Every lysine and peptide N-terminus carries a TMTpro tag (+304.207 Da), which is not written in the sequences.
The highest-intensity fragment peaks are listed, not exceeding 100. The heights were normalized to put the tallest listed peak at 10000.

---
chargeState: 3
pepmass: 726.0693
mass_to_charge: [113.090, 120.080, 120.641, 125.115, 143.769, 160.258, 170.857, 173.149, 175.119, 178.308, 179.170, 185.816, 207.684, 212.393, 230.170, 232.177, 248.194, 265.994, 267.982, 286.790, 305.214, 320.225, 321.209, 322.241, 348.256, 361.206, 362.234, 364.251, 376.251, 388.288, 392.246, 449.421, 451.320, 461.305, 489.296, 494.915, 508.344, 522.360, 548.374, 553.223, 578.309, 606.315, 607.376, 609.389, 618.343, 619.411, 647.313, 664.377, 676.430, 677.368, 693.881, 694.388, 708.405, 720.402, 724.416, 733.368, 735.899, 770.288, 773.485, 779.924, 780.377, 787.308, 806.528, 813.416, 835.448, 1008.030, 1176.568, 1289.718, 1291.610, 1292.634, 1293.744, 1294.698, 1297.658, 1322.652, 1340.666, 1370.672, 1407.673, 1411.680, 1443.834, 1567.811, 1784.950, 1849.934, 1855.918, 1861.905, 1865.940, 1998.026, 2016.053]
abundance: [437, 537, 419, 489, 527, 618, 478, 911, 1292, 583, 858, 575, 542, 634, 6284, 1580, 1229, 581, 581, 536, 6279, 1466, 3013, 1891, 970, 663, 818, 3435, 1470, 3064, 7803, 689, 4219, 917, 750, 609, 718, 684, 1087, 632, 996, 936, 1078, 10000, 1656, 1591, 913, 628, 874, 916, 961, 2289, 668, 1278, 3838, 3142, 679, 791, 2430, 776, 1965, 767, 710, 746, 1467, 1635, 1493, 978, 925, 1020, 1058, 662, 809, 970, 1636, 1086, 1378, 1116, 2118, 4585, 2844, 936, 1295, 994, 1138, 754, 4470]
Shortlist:
1) SPEN(deam)TEGKDGTK [confident]
Modifications: deamidation on N4 | Formula: C74[13C]21H157N17[15N]6O33 | Monoisotopic mass: 2175.1841 Da | Bonds covered: 8 of 11 | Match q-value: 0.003 | Protein: High mobility group nucleosome-binding domain-containing protein 3 (Hmgn3, Q9DCB1) | Species: Mus musculus | Observed mass: 2175.186 Da
Labelled peaks:
609.389	y3
392.246	b1
305.214	whole tag
1567.811	b9
451.320	y1
724.416	y4
364.251	a1
733.368	b4
1784.950	y11
1443.834	y8
618.343	b3
835.448	y10-18(2+)
607.376	y6(2+)
461.305	a2
779.924	y9(2+)
489.296	b2

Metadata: The specimen is from Mus musculus. Sample details: strain: C57BL/6J; genotype: wild type; mixed in run: ages 6, 15, 24 and 30 months. The digestion used trypsin. Run on Orbitrap Fusion Lumos.